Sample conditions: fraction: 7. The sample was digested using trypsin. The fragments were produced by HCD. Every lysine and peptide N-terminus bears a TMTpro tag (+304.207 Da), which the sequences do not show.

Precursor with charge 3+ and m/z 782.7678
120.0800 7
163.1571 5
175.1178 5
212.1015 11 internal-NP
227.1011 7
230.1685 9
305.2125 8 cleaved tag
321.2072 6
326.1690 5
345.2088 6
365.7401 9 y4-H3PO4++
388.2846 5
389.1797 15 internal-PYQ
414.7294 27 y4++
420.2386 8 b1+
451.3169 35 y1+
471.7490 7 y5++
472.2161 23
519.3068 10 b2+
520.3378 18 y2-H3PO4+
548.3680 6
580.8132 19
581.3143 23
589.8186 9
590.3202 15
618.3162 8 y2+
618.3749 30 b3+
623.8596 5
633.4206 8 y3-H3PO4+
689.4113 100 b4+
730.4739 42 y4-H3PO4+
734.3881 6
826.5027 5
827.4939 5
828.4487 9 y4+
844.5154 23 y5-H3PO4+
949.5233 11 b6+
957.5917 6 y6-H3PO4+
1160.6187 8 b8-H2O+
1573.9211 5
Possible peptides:
#1 DVVAPYQTLLNPLS[Phospho]K	firm, 99%
PTMs: phosphorylation on S14
Backbone bonds with an ion: 9 of 14
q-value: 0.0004
Neutral mass: 2345.282 Da
Order not shown by the fragments: P5-Y6, Q7-L10, P12-L13